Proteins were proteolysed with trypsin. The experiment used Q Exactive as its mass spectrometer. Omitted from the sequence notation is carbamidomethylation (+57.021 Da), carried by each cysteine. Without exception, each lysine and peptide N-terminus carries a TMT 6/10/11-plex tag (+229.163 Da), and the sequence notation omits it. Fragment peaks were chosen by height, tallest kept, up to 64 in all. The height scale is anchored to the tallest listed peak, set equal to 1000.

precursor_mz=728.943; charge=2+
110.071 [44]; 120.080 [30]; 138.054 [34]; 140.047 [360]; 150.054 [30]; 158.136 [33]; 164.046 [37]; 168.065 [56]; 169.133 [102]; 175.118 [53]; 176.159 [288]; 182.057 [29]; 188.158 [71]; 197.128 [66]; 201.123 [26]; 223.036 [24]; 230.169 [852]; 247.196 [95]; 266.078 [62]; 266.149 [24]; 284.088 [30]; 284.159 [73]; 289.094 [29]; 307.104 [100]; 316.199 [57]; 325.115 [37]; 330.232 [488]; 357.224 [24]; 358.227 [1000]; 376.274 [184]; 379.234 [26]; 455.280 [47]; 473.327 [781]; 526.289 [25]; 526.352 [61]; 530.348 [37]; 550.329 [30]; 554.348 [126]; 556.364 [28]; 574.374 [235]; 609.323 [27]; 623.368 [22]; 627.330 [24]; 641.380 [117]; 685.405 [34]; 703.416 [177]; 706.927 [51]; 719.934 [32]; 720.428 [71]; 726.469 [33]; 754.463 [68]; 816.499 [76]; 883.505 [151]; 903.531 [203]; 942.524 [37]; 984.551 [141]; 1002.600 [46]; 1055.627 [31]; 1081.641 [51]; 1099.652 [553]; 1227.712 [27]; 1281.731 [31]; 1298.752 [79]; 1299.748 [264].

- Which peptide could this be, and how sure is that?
  QPVSIETPK (prob. 99%)

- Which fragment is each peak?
  358.23 -> b1 | 230.17 -> cleaved tag | 473.33 -> y2 | 1099.65 -> y8 | 330.23 -> a1 | 574.37 -> y3 | 903.53 -> y6 | 376.27 -> y1 | 703.42 -> y4 | 883.51 -> b6 | 984.55 -> b7 | 554.35 -> b3 | 641.38 -> b4 | 169.13 -> internal-PV-CO | 816.50 -> y5 | 284.16 -> internal-PVS | 720.43 -> precursor-NH3 2+ | 754.46 -> b5 | 197.13 -> internal-PV | 526.35 -> a3 | 1081.64 -> y8-H2O | 455.28 -> b2 | 1002.60 -> y7 | 685.41 -> y4-H2O | 726.47 -> a5 | 719.93 -> precursor-H2O 2+ | 550.33 -> y8 2+ | 556.36 -> y3-H2O | 201.12 -> internal-SI | 526.29 -> internal-PVSIE | 266.15 -> internal-PVS-H2O | 627.33 -> internal-PVSIET | 623.37 -> b4-H2O

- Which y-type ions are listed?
  y1, y2, y3, y4, y5, y6, y7 and y8.

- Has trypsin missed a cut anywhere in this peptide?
  It has none.